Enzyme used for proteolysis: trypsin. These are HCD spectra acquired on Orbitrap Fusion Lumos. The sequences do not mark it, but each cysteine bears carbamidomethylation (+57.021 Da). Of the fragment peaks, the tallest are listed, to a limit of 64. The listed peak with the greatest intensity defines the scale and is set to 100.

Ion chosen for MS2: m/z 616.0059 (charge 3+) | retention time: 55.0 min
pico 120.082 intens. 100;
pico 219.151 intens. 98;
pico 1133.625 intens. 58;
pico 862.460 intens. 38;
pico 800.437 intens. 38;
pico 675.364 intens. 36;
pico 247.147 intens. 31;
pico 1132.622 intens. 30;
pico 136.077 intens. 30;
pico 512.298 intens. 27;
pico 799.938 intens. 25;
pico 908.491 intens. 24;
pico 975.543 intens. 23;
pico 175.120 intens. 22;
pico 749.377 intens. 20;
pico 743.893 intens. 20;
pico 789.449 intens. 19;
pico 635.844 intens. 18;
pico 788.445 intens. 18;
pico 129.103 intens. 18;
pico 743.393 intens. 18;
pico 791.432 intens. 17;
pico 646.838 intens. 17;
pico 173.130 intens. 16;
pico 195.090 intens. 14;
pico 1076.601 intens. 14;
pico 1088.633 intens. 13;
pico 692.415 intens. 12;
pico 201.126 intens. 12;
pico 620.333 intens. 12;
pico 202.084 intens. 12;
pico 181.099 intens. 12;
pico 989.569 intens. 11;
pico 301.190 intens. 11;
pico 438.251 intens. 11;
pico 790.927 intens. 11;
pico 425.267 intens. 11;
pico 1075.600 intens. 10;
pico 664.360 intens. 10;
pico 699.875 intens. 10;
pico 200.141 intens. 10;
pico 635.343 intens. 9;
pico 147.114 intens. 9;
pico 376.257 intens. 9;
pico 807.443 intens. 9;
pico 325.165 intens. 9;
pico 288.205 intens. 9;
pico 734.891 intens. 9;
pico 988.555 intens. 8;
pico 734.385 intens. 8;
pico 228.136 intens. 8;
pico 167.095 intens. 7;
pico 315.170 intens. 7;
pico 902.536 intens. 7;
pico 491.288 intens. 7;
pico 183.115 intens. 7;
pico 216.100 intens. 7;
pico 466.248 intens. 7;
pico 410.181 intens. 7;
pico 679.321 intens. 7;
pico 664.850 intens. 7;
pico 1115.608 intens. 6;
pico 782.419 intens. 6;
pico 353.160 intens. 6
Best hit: LSNLDSQLILEEDKTK
Match confidence: 99%
Competing matches: none in contention
PTMs: none | Formula: C79H136N20O30 | Monoisotopic mass: 1844.9731 Da | Backbone bonds with an ion: 10 of 15 | Residues whose order the peaks leave open: L1-S2, L4-Q7, K14-T15
Peak assignments: {"129.103": "y1-H2O", "147.114": "y1", "173.130": "a2", "183.115": "b2-H2O", "201.126": "b2", "315.170": "b3", "376.257": "y3", "491.288": "y4", "620.333": "y5", "749.377": "y6", "790.927": "b14-H2O++", "791.432": "b14-H2O++ isotope", "862.460": "y7", "975.543": "y8", "1088.633": "y9"}
Likely co-fragmented peptide: FVLSAGHGSSLLYSHLR, 3+, precursor 615.34. Ions: y1 175.120, b2 247.147, y2 288.205, y3 425.267, y4 512.298, y5 675.364, y6 788.445, y9 1075.600, y10 1132.622